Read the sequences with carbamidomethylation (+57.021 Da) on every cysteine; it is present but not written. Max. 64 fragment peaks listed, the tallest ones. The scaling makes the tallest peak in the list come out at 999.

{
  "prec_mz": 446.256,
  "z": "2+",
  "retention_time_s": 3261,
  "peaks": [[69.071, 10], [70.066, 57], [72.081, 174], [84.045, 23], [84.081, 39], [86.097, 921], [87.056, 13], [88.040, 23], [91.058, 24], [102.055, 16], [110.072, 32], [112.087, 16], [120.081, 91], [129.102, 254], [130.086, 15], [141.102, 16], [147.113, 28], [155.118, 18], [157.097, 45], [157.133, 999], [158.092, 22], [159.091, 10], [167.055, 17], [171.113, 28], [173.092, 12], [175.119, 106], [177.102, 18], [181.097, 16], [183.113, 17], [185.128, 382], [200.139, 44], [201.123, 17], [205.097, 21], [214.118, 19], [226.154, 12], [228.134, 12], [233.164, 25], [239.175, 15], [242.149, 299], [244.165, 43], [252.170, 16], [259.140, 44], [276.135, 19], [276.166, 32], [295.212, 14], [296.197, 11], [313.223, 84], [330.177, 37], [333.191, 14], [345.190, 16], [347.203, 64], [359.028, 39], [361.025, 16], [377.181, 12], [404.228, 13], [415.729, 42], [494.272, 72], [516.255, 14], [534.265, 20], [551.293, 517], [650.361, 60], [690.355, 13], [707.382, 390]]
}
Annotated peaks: 175.119 (y1 +R), 276.166 (y2 +T), 347.203 (y3 +A), 494.272 (y4 +F), 551.293 (y5 +G), 650.361 (y6 +V), 707.382 (y7 +G), 185.128 (b2 +AL), 242.149 (b3 +G), 158.092 (y1-NH3), 259.140 (y2-NH3), 330.177 (y3-NH3), 534.265 (y5-NH3), 690.355 (y7-NH3), 345.190 (y7-H2O^2), 157.133 (a2), 129.102 (int(GV-CO)), 157.097 (int(GV)), 171.113 (int(LG)), 173.092 (int(AT)), 177.102 (int(GF-CO)), 205.097 (int(GF)), 214.118 (int(GVG)), 276.135 (int(GFA)), 377.181 (int(GFAT)), 72.081 (V immonium), 86.097 (L/I immonium), 112.087 (R-NH3 immonium), 120.081 (F immonium)
Candidate peptides:
#1 ALGVGFATR | likely, 65%
#2 AIGVGFATR | long shot, 35%
Leucine and isoleucine cannot be told apart here.

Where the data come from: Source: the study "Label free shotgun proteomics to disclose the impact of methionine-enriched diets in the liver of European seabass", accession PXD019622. Origin (species): Dicentrarchus labrax. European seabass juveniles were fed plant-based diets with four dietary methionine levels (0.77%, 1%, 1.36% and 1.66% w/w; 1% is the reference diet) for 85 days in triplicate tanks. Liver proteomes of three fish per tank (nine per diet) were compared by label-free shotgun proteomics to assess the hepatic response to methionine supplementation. Sample conditions: material: liver; time: 85 days of feeding. Proteins were digested with trypsin. Instrument of acquisition: Q Exactive.